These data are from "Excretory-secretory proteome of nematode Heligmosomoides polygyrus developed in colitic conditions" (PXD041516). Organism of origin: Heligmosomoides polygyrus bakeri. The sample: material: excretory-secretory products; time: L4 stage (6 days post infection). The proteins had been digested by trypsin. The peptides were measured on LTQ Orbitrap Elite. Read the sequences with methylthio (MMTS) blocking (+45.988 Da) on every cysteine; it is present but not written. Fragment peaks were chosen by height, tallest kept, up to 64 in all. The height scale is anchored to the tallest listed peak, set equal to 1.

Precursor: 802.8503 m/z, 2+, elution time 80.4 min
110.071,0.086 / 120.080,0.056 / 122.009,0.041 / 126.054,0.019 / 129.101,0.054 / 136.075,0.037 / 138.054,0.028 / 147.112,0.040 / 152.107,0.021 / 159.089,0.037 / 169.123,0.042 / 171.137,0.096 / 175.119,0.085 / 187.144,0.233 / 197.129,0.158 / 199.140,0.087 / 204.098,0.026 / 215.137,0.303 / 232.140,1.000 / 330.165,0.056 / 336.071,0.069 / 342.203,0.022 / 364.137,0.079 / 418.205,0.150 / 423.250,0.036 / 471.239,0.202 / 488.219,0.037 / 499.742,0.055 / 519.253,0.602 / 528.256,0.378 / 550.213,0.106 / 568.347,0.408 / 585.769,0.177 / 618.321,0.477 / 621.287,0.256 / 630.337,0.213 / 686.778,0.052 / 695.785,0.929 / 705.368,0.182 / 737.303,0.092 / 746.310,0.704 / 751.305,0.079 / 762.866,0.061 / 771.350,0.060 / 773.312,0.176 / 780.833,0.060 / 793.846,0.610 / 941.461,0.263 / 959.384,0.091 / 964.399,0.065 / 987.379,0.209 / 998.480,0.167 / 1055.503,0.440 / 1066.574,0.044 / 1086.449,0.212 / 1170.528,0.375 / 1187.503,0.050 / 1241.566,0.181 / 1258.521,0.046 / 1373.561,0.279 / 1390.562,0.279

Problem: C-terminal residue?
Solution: R, that is, arginine.

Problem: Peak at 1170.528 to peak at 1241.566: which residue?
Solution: Observed 71.038, residue mass 71.037, matched to alanine (A).

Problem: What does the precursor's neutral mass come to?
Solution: Neutral mass: 1603.686 Da; formula: (m/z − 1.00728) × 2.

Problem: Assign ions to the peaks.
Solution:
175.119: y1 +R
232.140: y2 +G
418.205: y4 +AD
519.253: y5 +T
618.321: y6 +V
941.461: y8 +HW
998.480: y9 +G
499.742: y9++
1055.503: y10 +G
528.256: y10++
1170.528: y11 +D
585.769: y11++
1241.566: y12 +A
621.287: y12++
1390.562: y13 +C
695.785: y13++
746.310: y14++ +T
215.137: b2 +LT
364.137: b3 +C
987.379: b9
1086.449: b10 +V
1187.503: b11 +T
1373.561: b13 +AD
686.778: y13-H2O++
737.303: y14-H2O++
197.129: b2-H2O
187.144: a2
959.384: a9
793.846: p-H2O++
336.071: int. CAD
110.071: imm. H
159.089: imm. W

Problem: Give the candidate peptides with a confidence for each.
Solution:
1. LTCADGGHWVTADGR	very high, 99%

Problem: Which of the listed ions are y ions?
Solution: y1, y2, y4, y5, y6, y8, y9, y10, y11, y12, y13 and y14.